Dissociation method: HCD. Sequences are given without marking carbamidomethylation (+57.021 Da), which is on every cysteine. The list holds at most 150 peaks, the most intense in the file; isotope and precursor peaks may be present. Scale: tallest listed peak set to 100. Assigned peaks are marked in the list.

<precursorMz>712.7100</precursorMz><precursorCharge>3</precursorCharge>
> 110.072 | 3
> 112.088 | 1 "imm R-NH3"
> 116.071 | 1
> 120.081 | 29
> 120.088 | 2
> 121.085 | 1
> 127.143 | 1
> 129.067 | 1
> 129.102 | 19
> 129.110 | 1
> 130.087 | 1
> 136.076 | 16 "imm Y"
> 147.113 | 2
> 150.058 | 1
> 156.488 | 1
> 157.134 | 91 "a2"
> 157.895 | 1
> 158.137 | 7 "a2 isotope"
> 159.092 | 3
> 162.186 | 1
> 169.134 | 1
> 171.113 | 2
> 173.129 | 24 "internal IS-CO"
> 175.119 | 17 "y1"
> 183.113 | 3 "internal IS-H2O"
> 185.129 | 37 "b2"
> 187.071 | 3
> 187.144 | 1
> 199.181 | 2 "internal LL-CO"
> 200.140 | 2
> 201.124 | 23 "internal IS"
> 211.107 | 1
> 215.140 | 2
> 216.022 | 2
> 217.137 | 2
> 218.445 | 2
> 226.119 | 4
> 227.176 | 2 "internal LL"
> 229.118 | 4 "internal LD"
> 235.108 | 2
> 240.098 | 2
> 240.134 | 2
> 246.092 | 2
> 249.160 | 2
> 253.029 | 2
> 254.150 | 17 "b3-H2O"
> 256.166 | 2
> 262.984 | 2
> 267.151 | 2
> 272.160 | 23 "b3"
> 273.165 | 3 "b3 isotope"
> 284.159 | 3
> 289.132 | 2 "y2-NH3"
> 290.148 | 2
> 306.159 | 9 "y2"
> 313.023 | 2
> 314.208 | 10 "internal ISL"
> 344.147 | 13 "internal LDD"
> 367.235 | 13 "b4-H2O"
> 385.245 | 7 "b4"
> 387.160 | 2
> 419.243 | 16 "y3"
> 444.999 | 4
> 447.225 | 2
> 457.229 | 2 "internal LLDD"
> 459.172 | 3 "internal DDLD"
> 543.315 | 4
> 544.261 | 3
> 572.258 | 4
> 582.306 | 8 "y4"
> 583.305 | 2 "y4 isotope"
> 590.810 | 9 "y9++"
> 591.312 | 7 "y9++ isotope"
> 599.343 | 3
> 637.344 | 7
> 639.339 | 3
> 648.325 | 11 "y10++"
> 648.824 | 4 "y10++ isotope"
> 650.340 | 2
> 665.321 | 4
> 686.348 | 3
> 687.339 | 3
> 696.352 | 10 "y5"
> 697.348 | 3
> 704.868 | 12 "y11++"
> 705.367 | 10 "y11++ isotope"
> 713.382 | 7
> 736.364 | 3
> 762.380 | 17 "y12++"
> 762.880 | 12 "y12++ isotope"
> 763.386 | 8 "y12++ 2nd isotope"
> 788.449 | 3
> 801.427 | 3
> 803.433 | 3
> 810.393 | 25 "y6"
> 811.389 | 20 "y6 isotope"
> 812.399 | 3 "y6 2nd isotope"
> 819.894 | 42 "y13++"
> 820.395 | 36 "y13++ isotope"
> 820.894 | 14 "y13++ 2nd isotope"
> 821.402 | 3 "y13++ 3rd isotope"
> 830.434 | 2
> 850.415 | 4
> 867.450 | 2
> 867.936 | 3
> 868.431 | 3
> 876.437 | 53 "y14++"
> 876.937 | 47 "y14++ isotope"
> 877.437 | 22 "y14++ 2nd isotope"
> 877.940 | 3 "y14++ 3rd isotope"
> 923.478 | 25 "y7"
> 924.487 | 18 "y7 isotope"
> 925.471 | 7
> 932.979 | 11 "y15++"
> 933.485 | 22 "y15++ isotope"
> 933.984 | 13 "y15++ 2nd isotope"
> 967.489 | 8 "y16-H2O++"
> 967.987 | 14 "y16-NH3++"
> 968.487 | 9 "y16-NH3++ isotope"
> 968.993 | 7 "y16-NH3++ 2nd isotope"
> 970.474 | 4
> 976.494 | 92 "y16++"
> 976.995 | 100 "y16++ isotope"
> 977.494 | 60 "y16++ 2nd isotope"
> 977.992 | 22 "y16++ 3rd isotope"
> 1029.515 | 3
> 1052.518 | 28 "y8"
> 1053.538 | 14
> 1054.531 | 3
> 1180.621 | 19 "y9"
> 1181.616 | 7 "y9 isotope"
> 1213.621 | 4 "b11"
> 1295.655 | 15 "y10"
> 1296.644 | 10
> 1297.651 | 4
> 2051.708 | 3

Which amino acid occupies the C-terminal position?
R, that is, arginine.

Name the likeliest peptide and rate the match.
AISLLDDLDKELNNYIMR - very high

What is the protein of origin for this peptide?
Nucleolar protein 58 (NOP58, Q9Y2X3), residues 165 to 182.